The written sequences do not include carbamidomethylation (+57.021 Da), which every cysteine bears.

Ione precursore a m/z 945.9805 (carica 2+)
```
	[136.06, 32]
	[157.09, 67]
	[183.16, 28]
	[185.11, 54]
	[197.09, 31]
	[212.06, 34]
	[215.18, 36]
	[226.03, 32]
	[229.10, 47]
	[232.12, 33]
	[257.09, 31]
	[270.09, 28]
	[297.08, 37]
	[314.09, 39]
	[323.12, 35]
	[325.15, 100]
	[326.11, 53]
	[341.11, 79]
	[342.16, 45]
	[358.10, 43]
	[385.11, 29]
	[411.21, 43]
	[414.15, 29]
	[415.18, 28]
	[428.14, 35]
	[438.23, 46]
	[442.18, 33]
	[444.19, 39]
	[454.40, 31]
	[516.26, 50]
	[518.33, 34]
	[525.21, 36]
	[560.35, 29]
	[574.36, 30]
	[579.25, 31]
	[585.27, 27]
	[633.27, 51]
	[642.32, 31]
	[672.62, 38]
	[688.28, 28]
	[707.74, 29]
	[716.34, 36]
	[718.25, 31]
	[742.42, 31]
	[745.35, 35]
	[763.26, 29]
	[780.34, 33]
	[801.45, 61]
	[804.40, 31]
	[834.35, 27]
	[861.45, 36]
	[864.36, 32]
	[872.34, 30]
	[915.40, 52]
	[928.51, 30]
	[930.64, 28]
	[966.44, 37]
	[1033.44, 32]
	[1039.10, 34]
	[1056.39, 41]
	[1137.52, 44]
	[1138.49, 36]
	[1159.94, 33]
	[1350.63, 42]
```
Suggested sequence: AIEASAPNILFMDEIEK
Conf.: 90%
Mods: none | Chemical formula: C84H135N19O28S | Monoisotopic mass: 1889.9445 Da | Source protein: Uncharacterized AAA domain-containing protein ycf46 (Tery_2214, Q112Y1) | Position in protein: 344-360 | Neutral mass: 1889.946 Da
Assignments: 157.09: a2, 185.11: b2, 633.27: y5, 1137.52: y9, 314.09: b3, 525.21: b6-18, 1138.49: y9 13C, 518.33: y4, 560.35: y9-18(2+), 385.11: b4

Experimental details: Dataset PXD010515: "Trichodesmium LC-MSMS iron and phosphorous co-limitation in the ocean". The sample under study is from Trichodesmium erythraeum IMS101. Proteins extracted, embedded in polyacrylamide tube gel, reduced, alkylated, trypsin digested, peptides extracted; label-free LC-MS/MS on Orbitrap Fusion. The sample: strain: IMS101. Digestion of the proteins employed trypsin. Which instrument? Orbitrap Fusion. Fragment tolerance: 0.5 m/z.